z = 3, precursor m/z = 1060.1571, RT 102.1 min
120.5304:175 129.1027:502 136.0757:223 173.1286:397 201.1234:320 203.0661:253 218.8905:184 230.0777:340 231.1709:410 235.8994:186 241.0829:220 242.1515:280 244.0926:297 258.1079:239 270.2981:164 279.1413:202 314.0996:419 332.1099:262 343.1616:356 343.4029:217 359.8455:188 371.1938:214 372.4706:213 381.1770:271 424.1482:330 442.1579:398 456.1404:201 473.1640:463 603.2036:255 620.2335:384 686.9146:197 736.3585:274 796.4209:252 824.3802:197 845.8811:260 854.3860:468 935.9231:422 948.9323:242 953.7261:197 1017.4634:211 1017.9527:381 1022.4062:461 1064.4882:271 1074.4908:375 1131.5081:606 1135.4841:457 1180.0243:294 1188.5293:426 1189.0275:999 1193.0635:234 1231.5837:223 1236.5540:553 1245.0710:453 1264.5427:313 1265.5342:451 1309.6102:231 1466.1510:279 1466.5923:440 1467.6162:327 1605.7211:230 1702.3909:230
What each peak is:
ion	m/z
immonium Y	136.0757
internal SI-CO	173.1286
internal SI	201.1234
internal SD	203.0661
b(2)	230.0777
y(2)	231.1709
internal LQ	242.1515
internal NE	244.0926
internal QE	258.1079
internal ESD-H2O	314.0996
internal ESD	332.1099
internal LDN	343.1616
internal LQE	371.1938
b(4)-NH3	456.1404
b(4)	473.1640
b(5)-NH3	603.2036
b(5)	620.2335
b(14)-NH3++	845.8811
b(14)++	854.3860
b(15)++	935.9231
b(8)	1022.4062
b(18)++	1131.5081
b(9)	1135.4841
b(19)-NH3++	1180.0243
b(19)++	1188.5293
b(19)++ M+1	1189.0275
b(20)-NH3++	1236.5540
b(20)++	1245.0710
b(24)-NH3++	1466.1510
b(12)	1466.5923
Proposed peptides:
* DNNEFKC[Carbamidomethyl]NIESDKLYYLDNLQEDSIV: secure
Elemental formula: C137H208N34O51S
Calculated mass: 3177.4448 Da
Precursor mass error: +1.5 ppm
Share of listed intensity explained: 59%
Cleavages seen: 12 of 25
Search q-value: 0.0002

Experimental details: The protease used was Asp-N. The peptide ions were fragmented by HCD; the mass spectrometer was Orbitrap Exploris 480.